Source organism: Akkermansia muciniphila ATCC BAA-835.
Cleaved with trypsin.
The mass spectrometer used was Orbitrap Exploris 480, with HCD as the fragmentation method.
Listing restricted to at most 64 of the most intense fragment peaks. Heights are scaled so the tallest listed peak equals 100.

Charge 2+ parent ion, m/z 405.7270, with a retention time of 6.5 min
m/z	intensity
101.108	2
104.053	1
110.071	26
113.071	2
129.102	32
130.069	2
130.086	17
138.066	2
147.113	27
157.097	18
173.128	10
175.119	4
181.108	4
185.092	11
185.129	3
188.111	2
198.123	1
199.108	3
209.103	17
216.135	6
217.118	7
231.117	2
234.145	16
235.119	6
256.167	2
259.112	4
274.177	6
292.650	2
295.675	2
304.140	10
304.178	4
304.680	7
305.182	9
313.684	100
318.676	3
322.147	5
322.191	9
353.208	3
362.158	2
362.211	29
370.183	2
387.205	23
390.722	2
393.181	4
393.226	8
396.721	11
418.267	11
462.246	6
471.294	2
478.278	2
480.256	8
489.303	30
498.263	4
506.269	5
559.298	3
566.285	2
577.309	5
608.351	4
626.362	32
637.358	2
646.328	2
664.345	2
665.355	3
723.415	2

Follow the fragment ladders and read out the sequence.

Given a precursor m/z of 405.7270 and a charge of 2+, the neutral mass equals 809.439 Da.

Starting from water plus a proton (19.018), the y series reads from the C-terminus:
y1 147.113: +128.095 = K
y2 234.145: +87.032 = S
y3 305.182: +71.037 = A
y4 418.267: +113.085 = L/I
y5 489.303: +71.036 = A
y6 626.362: +137.059 = H
y7 723.415: +97.053 = P
Remainder from the last y ion to MH+: 87.03 = S

b series | from N-terminus | start H+ (1.007):
b2 185.092: +184.085 = perhaps P + S (order unknown)
b3 322.147: +137.055 = H
b5 506.269: +184.122 = perhaps A + L/I (order unknown)
b6 577.309: +71.040 = A
b7 664.345: +87.036 = S
Step from the final b ion to the whole peptide (MH+ - H2O): 128.09 = K

The sequence assigned to this spectrum is SPHAIASK, and its computed mass is 809.440 Da. The steps do not tell L from I, so the letters chosen there are not shown by the ladders.

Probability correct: 99%
Peak assignments: 147.113 y1, 234.145 y2, 305.182 y3, 418.267 y4, 489.303 y5, 626.362 y6, 313.684 y6++, 723.415 y7, 362.211 y7++, 185.092 b2, 322.147 b3, 506.269 b5, 577.309 b6, 664.345 b7, 129.102 y1-H2O, 130.086 y1-NH3, 216.135 y2-H2O, 217.118 y2-NH3, 471.294 y5-H2O, 608.351 y6-H2O, 304.680 y6-H2O++, 353.208 y7-H2O++, 304.140 b3-H2O, 559.298 b6-H2O, 646.328 b7-H2O, 157.097 a2, 478.278 a5, 396.721 parent-H2O++, 181.108 int. HA-CO, 185.129 int. AI, 209.103 int. HA, 235.119 int. PH, 256.167 int. AIA, 393.226 int. HAIA, 101.108 imm(K), 110.071 imm(H)